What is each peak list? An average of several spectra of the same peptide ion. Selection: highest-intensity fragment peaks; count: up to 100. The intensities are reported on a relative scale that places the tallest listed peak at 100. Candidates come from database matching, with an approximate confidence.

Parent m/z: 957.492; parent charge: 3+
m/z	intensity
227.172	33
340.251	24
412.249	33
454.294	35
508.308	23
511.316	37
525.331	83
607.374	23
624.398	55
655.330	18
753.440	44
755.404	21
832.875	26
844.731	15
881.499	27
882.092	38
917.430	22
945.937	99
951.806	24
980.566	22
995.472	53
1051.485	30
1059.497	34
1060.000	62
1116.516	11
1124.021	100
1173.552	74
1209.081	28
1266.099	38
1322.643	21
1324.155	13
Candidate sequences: {"IILNAVEQVGGIYLVTADHGN(+0.98)AEDMVK": "probable, 90%"}
PTMs: deamidation on N21; Calculated mass: 2869.4532 Da; Share of listed intensity explained: 85%; Bonds covered: 9 of 26; Order not shown by the fragments: G11-K27
Fragment ions: 1124.021 -> y21^2, 945.937 -> y18^2, 525.331 -> b5, 1173.552 -> y22^2, 1060.000 -> y20^2 M+1, 624.398 -> b6, 995.472 -> y19^2, 753.440 -> b7, 882.092 -> y25^3, 1266.099 -> y24^2, 454.294 -> b4, 1059.497 -> y20^2, 412.249 -> ILNA internal, 227.172 -> b2, 1209.081 -> y23^2, 881.499 -> b8, 340.251 -> b3, 951.806 -> parent-17^3, 508.308 -> b5-17, 607.374 -> b6-17, 980.566 -> b9, 917.430 -> y17^2, 1322.643 -> y25^2

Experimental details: Species: Zea mays. Fragmentation method: CID.